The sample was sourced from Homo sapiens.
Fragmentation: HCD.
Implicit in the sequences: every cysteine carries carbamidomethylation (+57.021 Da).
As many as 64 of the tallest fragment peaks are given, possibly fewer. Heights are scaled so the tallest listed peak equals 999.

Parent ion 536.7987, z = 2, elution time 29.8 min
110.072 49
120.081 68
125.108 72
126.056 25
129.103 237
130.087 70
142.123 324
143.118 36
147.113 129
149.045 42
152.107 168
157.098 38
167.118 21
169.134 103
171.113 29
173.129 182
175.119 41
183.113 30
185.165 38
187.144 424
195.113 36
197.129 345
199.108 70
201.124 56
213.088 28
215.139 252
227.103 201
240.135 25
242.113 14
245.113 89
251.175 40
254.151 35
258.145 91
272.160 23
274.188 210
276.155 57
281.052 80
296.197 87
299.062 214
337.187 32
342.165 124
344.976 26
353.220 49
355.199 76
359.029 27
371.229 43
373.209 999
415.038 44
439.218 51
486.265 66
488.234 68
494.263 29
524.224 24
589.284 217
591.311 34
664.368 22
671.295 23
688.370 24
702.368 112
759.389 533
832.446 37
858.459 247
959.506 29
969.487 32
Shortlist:
1) LTVGITDPEK (prob. 99%)
Modifications: none; Chemical formula: C47H81N11O17; Monoisotopic mass: 1071.5812 Da; Precursor error: +1.5 ppm; Matched intensity: 68%; Bond coverage: 9 of 9; Protein's organism: Homo sapiens; Measured neutral mass: 1071.583 Da; Residues whose order the peaks leave open: none
What each peak is: [(129.103, "y1-H2O"), (130.087, "y1-NH3"), (143.118, "internal-GI-CO"), (147.113, "y1"), (157.098, "internal-VG"), (171.113, "internal-GI"), (173.129, "internal-TV-CO"), (183.113, "internal-TV-H2O"), (187.144, "a2"), (197.129, "b2-H2O"), (199.108, "internal-PE-CO"), (201.124, "internal-TV"), (213.088, "internal-DP"), (215.139, "b2"), (227.103, "internal-PE"), (254.151, "internal-GIT-H2O"), (258.145, "y2-H2O"), (272.160, "internal-GIT"), (276.155, "y2"), (296.197, "b3-H2O"), (353.220, "b4-H2O"), (355.199, "y3-H2O"), (371.229, "b4"), (373.209, "y3"), (488.234, "y4"), (589.284, "y5"), (702.368, "y6"), (759.389, "y7"), (858.459, "y8"), (959.506, "y9")]